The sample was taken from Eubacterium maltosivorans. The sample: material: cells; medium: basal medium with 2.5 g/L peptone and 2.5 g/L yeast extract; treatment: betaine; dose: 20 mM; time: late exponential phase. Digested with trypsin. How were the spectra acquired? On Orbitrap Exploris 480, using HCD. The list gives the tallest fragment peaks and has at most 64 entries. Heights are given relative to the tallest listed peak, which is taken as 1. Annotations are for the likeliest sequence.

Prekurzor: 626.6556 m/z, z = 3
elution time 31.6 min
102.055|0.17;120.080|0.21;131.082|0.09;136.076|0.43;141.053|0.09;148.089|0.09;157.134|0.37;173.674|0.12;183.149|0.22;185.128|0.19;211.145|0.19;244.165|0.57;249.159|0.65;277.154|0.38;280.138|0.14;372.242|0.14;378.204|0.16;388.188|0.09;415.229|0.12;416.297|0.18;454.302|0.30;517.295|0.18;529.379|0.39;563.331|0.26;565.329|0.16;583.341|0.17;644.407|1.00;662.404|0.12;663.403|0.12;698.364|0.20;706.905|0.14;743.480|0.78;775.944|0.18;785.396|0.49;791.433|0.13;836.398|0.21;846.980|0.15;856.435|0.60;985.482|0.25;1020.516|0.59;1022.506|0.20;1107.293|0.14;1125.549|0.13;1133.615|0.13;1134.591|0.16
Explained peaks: 102.055: imm(E); 120.080: imm(F); 136.076: imm(Y); 183.149: int(PI-CO); 211.145: int(PI); 244.165: y2; 249.159: a2; 277.154: b2; 378.204: b3; 415.229: int(PIFG); 454.302: y4; 565.329: y5-H2O; 583.341: y5; 698.364: y6; 785.396: y7; 856.435: y8; 985.482: y9; 1022.506: b9; 1125.549: y11-H2O
Assignment: YLTPIFGTEASDEPLPK (confident, 99%)
Mods: none | Chemical formula: C87H132N18O28 | Precursor mass error: -0.5 ppm | Bond coverage: 9 of 16 | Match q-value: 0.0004 | Species: Eubacterium maltosivorans | Precursor neutral mass: 1876.945 Da | Order not fixed by the main ion series: Y1-L2, P4-T8, P14-L15, P16-K17